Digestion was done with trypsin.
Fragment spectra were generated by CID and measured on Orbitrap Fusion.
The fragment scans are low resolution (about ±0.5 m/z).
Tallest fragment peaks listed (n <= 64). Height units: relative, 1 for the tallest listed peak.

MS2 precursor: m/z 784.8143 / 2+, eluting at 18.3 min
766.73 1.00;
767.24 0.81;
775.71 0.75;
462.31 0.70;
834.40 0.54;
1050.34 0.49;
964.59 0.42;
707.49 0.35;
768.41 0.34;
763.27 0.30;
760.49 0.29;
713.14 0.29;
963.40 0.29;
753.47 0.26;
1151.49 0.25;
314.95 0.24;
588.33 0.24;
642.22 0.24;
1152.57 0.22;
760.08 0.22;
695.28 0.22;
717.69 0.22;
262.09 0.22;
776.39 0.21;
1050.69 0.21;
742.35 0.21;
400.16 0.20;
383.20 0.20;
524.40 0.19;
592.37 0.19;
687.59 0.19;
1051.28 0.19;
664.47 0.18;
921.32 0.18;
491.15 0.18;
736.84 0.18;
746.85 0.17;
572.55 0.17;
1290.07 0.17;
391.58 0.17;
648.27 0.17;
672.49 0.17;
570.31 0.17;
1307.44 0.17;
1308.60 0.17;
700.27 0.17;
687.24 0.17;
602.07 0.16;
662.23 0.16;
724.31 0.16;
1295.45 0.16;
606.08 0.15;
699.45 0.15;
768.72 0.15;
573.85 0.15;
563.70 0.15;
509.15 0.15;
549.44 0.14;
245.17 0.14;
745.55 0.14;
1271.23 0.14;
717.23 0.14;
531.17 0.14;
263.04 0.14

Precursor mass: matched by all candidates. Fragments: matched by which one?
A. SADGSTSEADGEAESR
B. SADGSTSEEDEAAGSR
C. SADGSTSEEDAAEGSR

The peptide is SADGSTSEADGEAESR (A).

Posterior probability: 99%
Ions assigned: precursor-H2O++ 775.71, y4 462.31, y8 834.40, y10 1050.34, y7 763.27, y9 963.40, y11 1151.49, b7-H2O 588.33, y11 13C 1152.57, y2 262.09, b5-H2O 400.16, b10 921.32, a6 491.15, y6 648.27, b14 1307.44, b14 13C 1308.60, y13 1295.45, b7 606.08, y2-NH3 245.17, b8-H2O 717.23